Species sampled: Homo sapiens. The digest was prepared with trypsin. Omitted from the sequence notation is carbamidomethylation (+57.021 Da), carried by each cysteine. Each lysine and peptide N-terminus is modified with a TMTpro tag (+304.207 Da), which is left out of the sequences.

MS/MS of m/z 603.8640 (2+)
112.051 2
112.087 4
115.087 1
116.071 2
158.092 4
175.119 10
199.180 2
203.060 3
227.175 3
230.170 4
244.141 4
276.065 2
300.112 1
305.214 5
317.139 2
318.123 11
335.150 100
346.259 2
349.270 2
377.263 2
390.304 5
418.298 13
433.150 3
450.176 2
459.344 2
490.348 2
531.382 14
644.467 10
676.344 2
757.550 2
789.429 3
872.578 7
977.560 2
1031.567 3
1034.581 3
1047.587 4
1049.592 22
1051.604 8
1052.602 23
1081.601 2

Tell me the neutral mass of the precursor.
In daltons, 1205.713, from (m/z − 1.00728) × 2.

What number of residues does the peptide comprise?
7 residues in total.

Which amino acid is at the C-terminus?
Arginine (R)

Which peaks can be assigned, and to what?
112.087: immonium R-NH3 | 158.092: y1-NH3+ | 175.119: y1+ | 199.180: int LL-CO | 227.175: int LL | 276.065: int DC | 305.214: intact tag | 317.139: y2-H2O+ | 318.123: y2-NH3+ | 335.150: y2+ | 390.304: a1+ | 418.298: b1+ | 433.150: y3-NH3+ | 450.176: y3+ | 531.382: b2+ | 644.467: b3+ | 676.344: y5+ | 757.550: b4+ | 789.429: y6+ | 872.578: b5+

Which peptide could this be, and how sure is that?
LLLLDCR [secure]

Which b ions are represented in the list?
b1, b2, b3, b4 and b5.

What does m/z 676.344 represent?
Assignment for m/z 676.344: y5+, i.e. the last 5 residues (LLDCR), charge 1+.

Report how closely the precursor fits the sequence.
The m/z calculates to 603.8636, so the error is +0.6 ppm.